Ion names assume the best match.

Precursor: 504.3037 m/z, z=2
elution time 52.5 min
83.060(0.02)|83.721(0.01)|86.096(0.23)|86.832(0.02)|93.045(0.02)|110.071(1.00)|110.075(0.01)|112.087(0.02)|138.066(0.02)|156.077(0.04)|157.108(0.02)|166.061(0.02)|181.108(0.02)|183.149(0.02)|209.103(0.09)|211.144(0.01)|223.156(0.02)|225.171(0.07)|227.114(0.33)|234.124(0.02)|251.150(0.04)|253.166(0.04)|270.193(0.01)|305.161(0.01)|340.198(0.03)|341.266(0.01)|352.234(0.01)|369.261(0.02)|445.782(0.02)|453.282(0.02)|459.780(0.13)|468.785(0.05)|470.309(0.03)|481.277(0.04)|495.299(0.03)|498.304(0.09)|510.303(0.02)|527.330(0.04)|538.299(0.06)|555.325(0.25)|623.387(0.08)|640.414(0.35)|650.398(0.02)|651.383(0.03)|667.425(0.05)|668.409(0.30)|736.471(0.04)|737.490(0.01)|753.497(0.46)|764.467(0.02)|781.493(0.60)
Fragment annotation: 227.114 = y2 +HA | 340.198 = y3 +L | 453.282 = y4 +I | 510.303 = y5 +G | 270.193 = b2 +RL | 369.261 = b3 +V | 498.304 = b4 +E | 555.325 = b5 +G | 668.409 = b6 +I | 781.493 = b7 +L | 459.780 = b8²⁺ +H | 209.103 = y2-H2O | 253.166 = b2-NH3 | 352.234 = b3-NH3 | 481.277 = b4-NH3 | 538.299 = b5-NH3 | 650.398 = b6-H2O | 651.383 = b6-NH3 | 764.467 = b7-NH3 | 341.266 = a3 | 470.309 = a4 | 527.330 = a5 | 640.414 = a6 | 753.497 = a7 | 495.299 = p-H2O²⁺ | 223.156 = int LH-CO | 251.150 = int LH | 86.096 = Imm-L/I | 110.071 = Imm-H | 112.087 = Imm-R-NH3
Rank 1: RLVEGILHA
Conf.: 99%
Alternatives: none
Mass error: +0.5 ppm | Explained intensity: 88% | Protein match: TAR DNA-binding protein 43 (TARDBP, Q13148) | Measured neutral mass: 1006.593 Da

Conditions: Species of origin: Homo sapiens. Sample conditions: run type: fraction series; strain: SK-N-MC expressing HLA-A*02:01; material: cells; health: Ewing sarcoma; treatment: interferon gamma; dose: 100 IU/mL; time: 24 h; extract: HLA class I peptides (bb7.2 immunoprecipitation); fraction: 10. The peptides were measured without protease digestion. Instrument = Orbitrap Fusion; fragmentation = HCD.